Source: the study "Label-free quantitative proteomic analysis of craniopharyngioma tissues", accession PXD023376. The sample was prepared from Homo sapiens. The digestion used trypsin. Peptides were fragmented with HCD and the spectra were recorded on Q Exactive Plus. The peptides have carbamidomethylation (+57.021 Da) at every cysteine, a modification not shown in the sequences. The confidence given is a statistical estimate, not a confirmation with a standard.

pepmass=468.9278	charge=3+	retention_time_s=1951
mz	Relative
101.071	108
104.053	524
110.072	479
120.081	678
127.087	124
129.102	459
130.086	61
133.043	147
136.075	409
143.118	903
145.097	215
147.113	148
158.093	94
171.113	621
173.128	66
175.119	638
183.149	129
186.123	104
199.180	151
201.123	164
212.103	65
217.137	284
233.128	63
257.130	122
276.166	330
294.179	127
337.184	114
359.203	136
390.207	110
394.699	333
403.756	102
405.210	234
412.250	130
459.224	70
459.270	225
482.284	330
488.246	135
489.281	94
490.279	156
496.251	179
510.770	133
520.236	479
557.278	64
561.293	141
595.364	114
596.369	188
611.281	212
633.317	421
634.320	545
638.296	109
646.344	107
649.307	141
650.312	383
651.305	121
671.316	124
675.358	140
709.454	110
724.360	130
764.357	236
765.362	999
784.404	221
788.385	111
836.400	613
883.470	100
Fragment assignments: y_1+ +R = 175.119, y_5+ = 557.278, y_6+ +N = 671.316, y_7+ +L = 784.404, y_8+ +V = 883.470, y_9++ +H = 510.770, y_10++ +T = 561.293, y_12++ +GI = 646.344, b_2+ +LG = 171.113, y_1-NH3+ = 158.093, a_2+ = 143.118, Imm-H = 110.072
Proposed peptide: LGITHVLNASHSR, 99%
PTMs: none
Error: -1.3 ppm
Explained intensity: 23%
Organism: Homo sapiens